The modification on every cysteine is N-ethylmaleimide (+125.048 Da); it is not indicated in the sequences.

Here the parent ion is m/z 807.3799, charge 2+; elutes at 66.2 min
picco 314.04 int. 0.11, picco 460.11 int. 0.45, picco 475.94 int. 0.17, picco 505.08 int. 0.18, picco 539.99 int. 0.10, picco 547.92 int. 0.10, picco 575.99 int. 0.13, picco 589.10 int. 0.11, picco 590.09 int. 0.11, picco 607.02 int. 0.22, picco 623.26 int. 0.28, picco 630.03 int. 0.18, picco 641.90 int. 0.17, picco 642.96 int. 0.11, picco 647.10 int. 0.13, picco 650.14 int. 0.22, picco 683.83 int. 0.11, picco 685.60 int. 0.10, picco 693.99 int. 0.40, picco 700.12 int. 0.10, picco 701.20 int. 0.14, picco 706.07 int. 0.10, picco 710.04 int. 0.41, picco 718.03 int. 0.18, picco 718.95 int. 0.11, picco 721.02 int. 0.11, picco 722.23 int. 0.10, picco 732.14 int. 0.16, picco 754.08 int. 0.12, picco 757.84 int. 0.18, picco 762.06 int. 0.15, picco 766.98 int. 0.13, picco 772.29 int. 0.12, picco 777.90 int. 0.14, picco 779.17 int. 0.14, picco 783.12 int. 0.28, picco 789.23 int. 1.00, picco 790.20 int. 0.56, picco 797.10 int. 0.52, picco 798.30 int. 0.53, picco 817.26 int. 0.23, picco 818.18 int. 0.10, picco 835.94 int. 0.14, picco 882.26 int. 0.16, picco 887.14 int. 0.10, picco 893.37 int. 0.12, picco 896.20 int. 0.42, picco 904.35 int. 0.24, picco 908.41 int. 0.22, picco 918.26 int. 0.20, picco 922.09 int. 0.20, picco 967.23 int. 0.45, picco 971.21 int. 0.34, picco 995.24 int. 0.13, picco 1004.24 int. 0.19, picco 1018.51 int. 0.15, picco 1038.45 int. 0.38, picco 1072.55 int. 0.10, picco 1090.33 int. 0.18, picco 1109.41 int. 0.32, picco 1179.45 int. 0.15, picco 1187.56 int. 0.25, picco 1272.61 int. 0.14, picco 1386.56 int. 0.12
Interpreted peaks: 475.94 -> y4, 623.26 -> y5 +F, 710.04 -> y6 +S, 797.10 -> y7 +S, 896.20 -> y8 +V, 967.23 -> y9 +A, 1038.45 -> y10 +A, 1109.41 -> y11 +A, 1272.61 -> y12 +Y, 1386.56 -> y13 +N, 693.99 -> y13++, 505.08 -> b4, 575.99 -> b5 +A, 647.10 -> b6 +A, 718.03 -> b7 +A, 817.26 -> b8 +V, 904.35 -> b9 +S, 779.17 -> y7-H2O, 630.03 -> b6-NH3, 700.12 -> b7-H2O, 701.20 -> b7-NH3, 314.04 -> a3, 798.30 -> precursor-H2O++, 718.95 -> b7 isotope, 818.18 -> b8 isotope
First choice: NLNYAAAVSSFDADR
Posterior probability: 99%
Modifications: none; Formula: C69H104N20O25; Precursor error: -1.8 ppm; Explained intensity: 45%; Bonds covered: 10 of 14; Species: Mus musculus; Observed mass: 1612.745 Da; Termini: one end was not made by the enzyme; Order not fixed by the main ion series: N1-L2, D12-R15

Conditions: Digestion enzyme: trypsin. How were the spectra acquired? On Orbitrap Fusion Lumos, using CID. Low-resolution MS/MS; allow 0.5 m/z on fragment masses.